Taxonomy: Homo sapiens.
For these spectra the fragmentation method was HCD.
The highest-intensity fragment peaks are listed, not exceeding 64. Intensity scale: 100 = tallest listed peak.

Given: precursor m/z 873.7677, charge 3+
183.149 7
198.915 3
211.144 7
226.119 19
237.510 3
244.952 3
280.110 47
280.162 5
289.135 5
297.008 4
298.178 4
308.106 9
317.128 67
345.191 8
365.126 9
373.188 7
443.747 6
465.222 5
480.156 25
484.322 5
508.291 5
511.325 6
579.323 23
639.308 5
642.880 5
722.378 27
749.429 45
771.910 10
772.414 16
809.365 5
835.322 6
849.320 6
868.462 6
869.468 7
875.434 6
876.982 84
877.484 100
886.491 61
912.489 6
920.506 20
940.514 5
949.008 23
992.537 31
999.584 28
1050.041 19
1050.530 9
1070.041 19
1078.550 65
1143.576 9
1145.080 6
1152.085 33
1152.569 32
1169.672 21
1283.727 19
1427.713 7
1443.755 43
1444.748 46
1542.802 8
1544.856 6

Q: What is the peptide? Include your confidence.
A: GVC[Carbamidomethyl]FGDSGSPLVC[Carbamidomethyl]NGLIHGIASFVR
Estimated probability: 99%

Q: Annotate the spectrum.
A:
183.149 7 internal PL-CO
198.915 3 none
211.144 7 internal PL
226.119 19 none
237.510 3 none
244.952 3 none
280.110 47 internal C[Carbamidomethyl]F-CO
280.162 5 none
289.135 5 a3
297.008 4 none
298.178 4 internal SPL
308.106 9 internal C[Carbamidomethyl]F
317.128 67 b3
345.191 8 none
365.126 9 internal C[Carbamidomethyl]FG
373.188 7 internal LVC[Carbamidomethyl]
443.747 6 y8^2+
465.222 5 none
480.156 25 internal C[Carbamidomethyl]FGD
484.322 5 none
508.291 5 y4
511.325 6 none
579.323 23 y5
639.308 5 none
642.880 5 none
722.378 27 y13^2+
749.429 45 y7
771.910 10 y14^2+
772.414 16 y14^2+ iso1
809.365 5 none
835.322 6 none
849.320 6 b9-H2O
868.462 6 none
869.468 7 y8-NH3
875.434 6 none
876.982 84 y16^2+
877.484 100 y16^2+ iso1
886.491 61 y8
912.489 6 none
920.506 20 y17^2+
940.514 5 none
949.008 23 y18^2+
992.537 31 y19^2+
999.584 28 y9
1050.041 19 y20^2+
1050.530 9 none
1070.041 19 y21-NH3^2+
1078.550 65 y21^2+
1143.576 9 y22-NH3^2+
1145.080 6 none
1152.085 33 y22^2+
1152.569 32 none
1169.672 21 y11
1283.727 19 y12
1427.713 7 none
1443.755 43 y13
1444.748 46 y13 iso1
1542.802 8 y14
1544.856 6 none

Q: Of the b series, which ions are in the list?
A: b3.

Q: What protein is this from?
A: Neutrophil elastase (ELANE, P08246), residues 196 to 220.